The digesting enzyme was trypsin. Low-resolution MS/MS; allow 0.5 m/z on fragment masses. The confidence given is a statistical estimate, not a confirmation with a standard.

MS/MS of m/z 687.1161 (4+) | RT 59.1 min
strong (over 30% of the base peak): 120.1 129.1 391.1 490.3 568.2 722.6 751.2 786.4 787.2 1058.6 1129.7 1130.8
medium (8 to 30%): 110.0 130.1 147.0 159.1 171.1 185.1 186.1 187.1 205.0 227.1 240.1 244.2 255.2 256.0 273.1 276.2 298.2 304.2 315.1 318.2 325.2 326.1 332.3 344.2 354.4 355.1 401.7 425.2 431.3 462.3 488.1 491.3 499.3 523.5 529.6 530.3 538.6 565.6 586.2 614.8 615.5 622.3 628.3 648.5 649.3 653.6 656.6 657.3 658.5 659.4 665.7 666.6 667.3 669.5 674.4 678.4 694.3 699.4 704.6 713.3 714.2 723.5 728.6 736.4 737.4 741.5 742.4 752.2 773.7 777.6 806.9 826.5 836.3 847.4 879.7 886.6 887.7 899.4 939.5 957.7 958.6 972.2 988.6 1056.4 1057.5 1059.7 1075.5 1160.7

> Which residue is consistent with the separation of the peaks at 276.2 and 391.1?
With a residue mass of 115.0, aspartate (D) matches the gap of 114.9.

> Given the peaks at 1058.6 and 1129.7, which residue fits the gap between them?
That is a gap of 71.1, so it matches alanine (A) (residue mass 71.0).

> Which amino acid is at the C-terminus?
The residue is lysine (K).

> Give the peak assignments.
immonium F at 120.1 | y1-H2O at 129.1 | b2 at 276.2 | y3 at 332.3 | b3 at 391.1 | y4 at 431.3 | b4 at 490.3 | b4 M+1 at 491.3 | y5 at 530.3 | b6-NH3 at 657.3 | y6 at 658.5 | b6 at 674.4 | y15²⁺ at 722.6 | y16²⁺ at 751.2 | y17²⁺ at 786.4 | y19²⁺ at 879.7 | y8 at 886.6 | y9 at 957.7 | y9 M+1 at 958.6 | b11-H2O at 1057.5 | y10 at 1058.6 | y10 M+1 at 1059.7 | b11 at 1075.5 | y11 at 1129.7 | y11 M+1 at 1130.8

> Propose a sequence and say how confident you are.
FQDVPSAGGESVAGGGTVATALDKVVGKK (almost certain)